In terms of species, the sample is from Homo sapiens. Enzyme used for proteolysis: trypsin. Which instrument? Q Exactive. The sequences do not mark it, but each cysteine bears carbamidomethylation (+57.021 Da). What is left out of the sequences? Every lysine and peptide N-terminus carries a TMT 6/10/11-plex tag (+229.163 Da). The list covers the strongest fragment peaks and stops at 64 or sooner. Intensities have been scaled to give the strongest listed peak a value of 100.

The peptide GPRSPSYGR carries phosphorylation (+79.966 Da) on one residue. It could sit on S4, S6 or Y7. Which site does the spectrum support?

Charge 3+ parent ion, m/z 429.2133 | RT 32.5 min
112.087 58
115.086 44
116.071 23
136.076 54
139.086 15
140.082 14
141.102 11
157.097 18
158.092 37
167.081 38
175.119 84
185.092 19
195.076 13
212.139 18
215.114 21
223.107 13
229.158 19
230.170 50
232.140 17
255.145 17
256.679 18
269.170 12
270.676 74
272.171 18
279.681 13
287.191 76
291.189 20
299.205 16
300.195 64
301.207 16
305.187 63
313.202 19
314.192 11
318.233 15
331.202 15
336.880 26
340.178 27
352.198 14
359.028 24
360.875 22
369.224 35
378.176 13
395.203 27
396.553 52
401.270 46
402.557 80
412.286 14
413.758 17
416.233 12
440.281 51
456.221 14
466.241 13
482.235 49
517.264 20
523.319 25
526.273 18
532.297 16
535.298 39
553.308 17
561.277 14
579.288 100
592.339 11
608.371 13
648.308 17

site: S4 | peptide: GPRS[+79.9663]PSYGR. The signal assigned to y4 at 482.235 and y5 at 579.288 is compatible with S4 and not with S6. Putting the modification on S4 matches y3 at 395.203, y4 at 482.235 and y5 at 579.288; putting it on Y7 does not.

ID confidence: 99%
Fragment ions: 579.288 y5, 175.119 y1, 287.191 b1, 270.676 b3++, 305.187 b4-H3PO4++, 112.087 imm. R-NH3, 136.076 imm. Y, 396.553 p-H3PO4+++, 230.170 tag ion, 482.235 y4, 158.092 y1-NH3, 395.203 y3, 523.319 b3-NH3, 215.114 y2-NH3, 648.308 y6-H3PO4, 232.140 y2, 561.277 y5-H2O, 378.176 y3-NH3